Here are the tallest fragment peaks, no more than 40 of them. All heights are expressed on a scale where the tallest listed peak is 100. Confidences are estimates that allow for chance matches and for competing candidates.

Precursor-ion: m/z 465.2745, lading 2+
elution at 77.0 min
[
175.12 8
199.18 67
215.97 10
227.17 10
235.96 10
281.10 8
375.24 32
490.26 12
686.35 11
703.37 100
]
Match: IINVDISR 99%
Modified residues: none
Calculated monoisotopic mass: 928.5342 Da
Precursor mass error: +0.3 ppm
Backbone bonds with an ion: 4 of 7
Peaks accounted for:
[
175.12 8 <y1>
199.18 67 <a2>
215.97 10 <unassigned>
227.17 10 <b2>
235.96 10 <unassigned>
281.10 8 <unassigned>
375.24 32 <y3>
490.26 12 <y4>
686.35 11 <y6-NH3>
703.37 100 <y6>
]

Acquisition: Proteins were cut into peptides with trypsin. These spectra were measured on Q Exactive.